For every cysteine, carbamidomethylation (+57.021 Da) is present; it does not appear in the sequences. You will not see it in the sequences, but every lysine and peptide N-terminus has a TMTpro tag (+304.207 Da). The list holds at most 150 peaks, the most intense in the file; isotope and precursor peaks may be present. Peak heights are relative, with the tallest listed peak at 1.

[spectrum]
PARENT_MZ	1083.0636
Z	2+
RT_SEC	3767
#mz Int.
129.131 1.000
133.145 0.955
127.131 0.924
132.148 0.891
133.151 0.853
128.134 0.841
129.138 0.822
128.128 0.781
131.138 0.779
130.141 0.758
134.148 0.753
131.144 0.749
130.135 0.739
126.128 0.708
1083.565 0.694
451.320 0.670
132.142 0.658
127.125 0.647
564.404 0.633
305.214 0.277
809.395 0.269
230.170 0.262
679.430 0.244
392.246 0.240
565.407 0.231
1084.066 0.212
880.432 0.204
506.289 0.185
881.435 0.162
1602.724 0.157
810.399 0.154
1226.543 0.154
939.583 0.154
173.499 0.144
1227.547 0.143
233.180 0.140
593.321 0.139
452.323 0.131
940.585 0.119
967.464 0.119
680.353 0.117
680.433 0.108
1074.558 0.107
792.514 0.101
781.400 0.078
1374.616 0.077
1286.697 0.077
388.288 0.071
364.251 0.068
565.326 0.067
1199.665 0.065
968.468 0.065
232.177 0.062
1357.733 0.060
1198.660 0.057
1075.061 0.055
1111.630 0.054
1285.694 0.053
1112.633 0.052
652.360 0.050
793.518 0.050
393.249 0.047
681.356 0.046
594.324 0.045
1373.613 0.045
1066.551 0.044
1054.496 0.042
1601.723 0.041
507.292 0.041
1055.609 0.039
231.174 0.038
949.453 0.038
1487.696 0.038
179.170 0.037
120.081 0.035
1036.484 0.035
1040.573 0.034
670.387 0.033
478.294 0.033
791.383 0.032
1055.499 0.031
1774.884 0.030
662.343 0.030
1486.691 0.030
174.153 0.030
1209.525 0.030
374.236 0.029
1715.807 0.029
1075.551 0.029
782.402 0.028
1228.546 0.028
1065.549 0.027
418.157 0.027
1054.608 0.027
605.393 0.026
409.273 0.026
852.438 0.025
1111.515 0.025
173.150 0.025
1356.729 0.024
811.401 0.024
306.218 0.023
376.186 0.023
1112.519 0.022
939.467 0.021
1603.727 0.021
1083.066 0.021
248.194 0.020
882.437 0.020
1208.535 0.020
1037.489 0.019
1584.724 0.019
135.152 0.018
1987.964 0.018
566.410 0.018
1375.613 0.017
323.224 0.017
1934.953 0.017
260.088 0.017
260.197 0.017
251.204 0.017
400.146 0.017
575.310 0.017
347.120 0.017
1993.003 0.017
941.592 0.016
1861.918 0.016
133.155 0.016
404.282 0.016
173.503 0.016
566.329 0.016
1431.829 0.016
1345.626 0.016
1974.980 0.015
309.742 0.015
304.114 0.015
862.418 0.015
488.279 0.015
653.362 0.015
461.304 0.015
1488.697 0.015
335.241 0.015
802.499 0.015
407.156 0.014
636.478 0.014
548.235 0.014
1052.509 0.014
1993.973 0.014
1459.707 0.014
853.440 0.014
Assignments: 451.320 [y1], 564.404 [y2], 679.430 [y3], 792.514 [y4], 939.583 [y5], 1054.608 [y6], 1111.630 [y7], 1198.660 [y8], 1285.694 [y9], 1356.729 [y10], 392.246 [b1], 506.289 [b2], 593.321 [b3], 680.353 [b4], 809.395 [b5], 880.432 [b6], 967.464 [b7], 1054.496 [b8], 1111.515 [b9], 1226.543 [b10], 1373.613 [b11], 1486.691 [b12], 1601.723 [b13], 488.279 [b2-H2O], 575.310 [b3-H2O], 662.343 [b4-H2O], 791.383 [b5-H2O], 862.418 [b6-H2O], 949.453 [b7-H2O], 1036.484 [b8-H2O], 1208.535 [b10-H2O], 1209.525 [b10-NH3], 364.251 [a1], 478.294 [a2], 565.326 [a3], 652.360 [a4], 781.400 [a5], 852.438 [a6], 939.467 [a7], 1345.626 [a11], 1074.558 [precursor-NH3++], 1083.066 [precursor++], 260.088 [int SGD], 304.114 [int SSE], 347.120 [int SSGD], 376.186 [int DFL], 407.156 [int SGDF], 418.157 [int NSSE], 120.081 [imm(F)], 305.214 [intact tag], 126.128 [reporter], 127.125 [reporter], 127.131 [reporter], 128.128 [reporter], 128.134 [reporter], 129.131 [reporter], 129.138 [reporter], 130.135 [reporter], 130.141 [reporter], 131.138 [reporter], 131.144 [reporter], 132.142 [reporter], 132.148 [reporter], 133.145 [reporter], 133.151 [reporter], 133.155 [reporter], 134.148 [reporter], 135.152 [reporter], 306.218 [intact tag isotope], 393.249 [b1 isotope], 452.323 [y1 isotope], 507.292 [b2 isotope], 565.407 [y2 isotope], 566.329 [a3 isotope], 566.410 [y2 2nd isotope], 594.324 [b3 isotope], 653.362 [a4 isotope], 680.433 [y3 isotope], 681.356 [b4 isotope], 782.402 [a5 isotope], 793.518 [y4 isotope], 810.399 [b5 isotope], 811.401 [b5 2nd isotope], 853.440 [a6 isotope], 881.435 [b6 isotope], 882.437 [b6 2nd isotope], 940.585 [y5 isotope], 941.592 [y5 2nd isotope], 968.468 [b7 isotope], 1037.489 [b8-H2O isotope], 1055.499 [b8 isotope], 1075.061 [precursor-NH3++ isotope], 1112.519 [b9 isotope], 1112.633 [y7 isotope], 1199.665 [y8 isotope], 1227.547 [b10 isotope], 1228.546 [b10 2nd isotope], 1286.697 [y9 isotope], 1487.696 [b12 isotope], 1488.697 [b12 2nd isotope]
Peptide matches:
  SNSSEASSGDFLDLK (prob. 99%)
Chemical formula: C80[13C]14H151N19[15N]4O34 | Theoretical neutral mass: 2164.1145 Da | Mass error: -0.8 ppm | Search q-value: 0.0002 | Protein's organism: Rattus norvegicus | Measured neutral mass: 2164.113 Da | Order taken from the database: none

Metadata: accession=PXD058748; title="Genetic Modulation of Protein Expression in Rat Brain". The sample material stems from Rattus norvegicus. Proteolysis: trypsin. MS2 spectra: HCD, acquired on Orbitrap Fusion.